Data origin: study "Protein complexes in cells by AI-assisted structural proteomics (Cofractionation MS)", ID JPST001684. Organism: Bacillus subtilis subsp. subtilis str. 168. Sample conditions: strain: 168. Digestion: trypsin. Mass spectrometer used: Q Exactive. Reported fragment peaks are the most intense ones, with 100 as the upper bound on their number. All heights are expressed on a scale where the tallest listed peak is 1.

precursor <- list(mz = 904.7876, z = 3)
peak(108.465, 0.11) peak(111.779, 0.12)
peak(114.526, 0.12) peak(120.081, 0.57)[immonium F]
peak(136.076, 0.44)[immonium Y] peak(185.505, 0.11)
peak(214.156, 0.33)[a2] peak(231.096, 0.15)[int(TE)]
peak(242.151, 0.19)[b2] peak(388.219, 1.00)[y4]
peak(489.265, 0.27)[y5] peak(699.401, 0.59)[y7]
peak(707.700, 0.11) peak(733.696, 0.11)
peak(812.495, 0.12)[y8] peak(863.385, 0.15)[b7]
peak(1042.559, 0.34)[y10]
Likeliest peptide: QLPDYM(+15.99)VPAYFTEVTEIPLTPSGK
Confidence: 0.90
Modified residues: oxidation on M6
Elemental formula: C125H190N26O39S
Precursor error: +0.2 ppm
Protein match: Surfactin synthase subunit 1 (srfAA, P27206)
Protein's organism: Bacillus subtilis
Order not shown by the fragments: Q1-L2, P3-V7, P8-V14, T15-E16, P18-L19, P21-K24